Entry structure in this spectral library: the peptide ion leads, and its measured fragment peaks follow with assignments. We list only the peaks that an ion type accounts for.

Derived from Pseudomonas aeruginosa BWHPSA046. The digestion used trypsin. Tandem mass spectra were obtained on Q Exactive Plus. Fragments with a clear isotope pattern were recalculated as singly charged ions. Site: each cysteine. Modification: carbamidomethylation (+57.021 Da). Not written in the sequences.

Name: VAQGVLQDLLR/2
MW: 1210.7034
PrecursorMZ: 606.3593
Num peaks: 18
84.045 18 Q-NH3 immonium
86.097 95 L/I immonium
101.071 35 Q immonium
143.118 36 a2+
171.113 23 b2+
175.119 24 y1+
299.172 8 b3+
328.196 6 a4+
356.192 5 b4+
401.287 10 y3+
516.317 18 y4+
627.346 4 y5-NH3+
644.372 41 y5+
757.456 71 y6+
856.524 19 y7+
913.545 100 y8+
1023.594 60 y9-H2O+
1041.606 14 y9+
Assignment confidence: 99%

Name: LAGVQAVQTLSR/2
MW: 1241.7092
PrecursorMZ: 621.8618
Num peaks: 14
86.097 100 L/I immonium
101.071 13 Q immonium
157.133 10 a2+
173.128 16 int(LS-CO)
175.119 30 y1+
185.128 30 b2+
201.123 25 int(LS)
215.138 8 int(TL)
242.150 37 b3+
604.344 14 y5+
703.406 34 y6+
774.440 53 y7+
902.508 87 y8+
1058.583 13 y10+
Assignment confidence: 99%